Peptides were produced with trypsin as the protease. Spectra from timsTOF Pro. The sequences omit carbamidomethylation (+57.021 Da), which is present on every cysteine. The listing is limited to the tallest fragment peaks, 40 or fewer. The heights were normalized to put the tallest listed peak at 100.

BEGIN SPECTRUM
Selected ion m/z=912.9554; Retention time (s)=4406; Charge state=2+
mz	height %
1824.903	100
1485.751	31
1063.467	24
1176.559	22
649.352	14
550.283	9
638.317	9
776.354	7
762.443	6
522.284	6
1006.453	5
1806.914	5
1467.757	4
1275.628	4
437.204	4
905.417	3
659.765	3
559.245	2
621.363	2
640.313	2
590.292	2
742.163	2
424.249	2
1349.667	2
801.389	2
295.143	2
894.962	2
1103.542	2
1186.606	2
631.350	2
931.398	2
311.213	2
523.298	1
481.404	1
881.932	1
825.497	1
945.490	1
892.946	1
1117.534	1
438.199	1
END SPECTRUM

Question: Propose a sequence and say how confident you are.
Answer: [-17.0265]-QLDPLVIGTEHYETAR
Probability: 0.99

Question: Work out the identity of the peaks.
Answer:
- b4, 437.204
- b5, 550.283
- b6-18, 631.350
- y11^2+, 638.317
- b6, 649.352
- b7, 762.443
- y7, 905.417
- y8, 1006.453
- y9, 1063.467
- y10, 1176.559
- b11, 1186.606
- y11, 1275.628
- b12, 1349.667
- y13-18, 1467.757
- y13, 1485.751
- precursor, 1824.903

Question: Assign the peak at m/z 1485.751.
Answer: The ion observed at m/z 1485.751 is y13. It represents the last 13 residues (PLVIGTEHYETAR), charge 1+.

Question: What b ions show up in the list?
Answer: b4, b5, b6, b7, b11 and b12.

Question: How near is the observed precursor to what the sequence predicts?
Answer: Expected m/z 912.9600; deviation -5.0 ppm.